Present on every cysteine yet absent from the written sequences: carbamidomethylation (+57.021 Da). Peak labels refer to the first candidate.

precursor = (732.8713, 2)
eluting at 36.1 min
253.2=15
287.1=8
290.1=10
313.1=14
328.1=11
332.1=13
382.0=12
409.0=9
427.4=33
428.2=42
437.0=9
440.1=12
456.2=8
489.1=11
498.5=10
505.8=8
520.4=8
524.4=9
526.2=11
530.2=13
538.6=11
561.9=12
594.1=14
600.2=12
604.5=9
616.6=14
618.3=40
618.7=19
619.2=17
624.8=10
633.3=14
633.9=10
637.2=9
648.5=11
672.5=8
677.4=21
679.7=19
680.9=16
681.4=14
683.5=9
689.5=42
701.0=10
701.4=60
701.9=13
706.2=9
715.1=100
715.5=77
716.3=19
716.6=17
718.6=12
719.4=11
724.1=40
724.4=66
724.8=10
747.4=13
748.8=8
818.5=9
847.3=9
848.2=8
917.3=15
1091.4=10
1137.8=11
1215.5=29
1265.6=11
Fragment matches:
- y5, 489.1
- y8, 718.6
- y10, 917.3
- y13, 1265.6
- y13^2, 633.3
- b3, 328.1
- b7, 747.4
- b8, 818.5
- y8-NH3, 701.4
- b5-H2O, 530.2
- prec-H2O^2, 724.1
Match: AQQGYAQASAATVAK
Assignment confidence: 99%
Molecular formula: C62H101N19O22
Calculated monoisotopic mass: 1463.7369 Da
Mass error: -6.0 ppm
Intensity explained: 18%
Cleavages seen: 6 of 14
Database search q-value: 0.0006
Protein match: tRNA-uridine aminocarboxypropyltransferase (AB1Y20_016958, A0AB34ICH2)
Location: 248-262
Organism: Prymnesium parvum
Residues whose order the peaks leave open: A1-Q2, G4-Y5, A6-Q7, S9-A10, A11-K15

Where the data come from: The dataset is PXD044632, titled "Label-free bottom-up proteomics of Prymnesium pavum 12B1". The sample is from Prymnesium parvum. The sample: strain: 12B1; material: lyophilized cell pellet; extract: tryptic peptides (urea/SDS lysate). The digesting enzyme was trypsin. Fragmentation was carried out by CID, with Orbitrap Fusion as the instrument. Fragment tolerance: 0.5 m/z.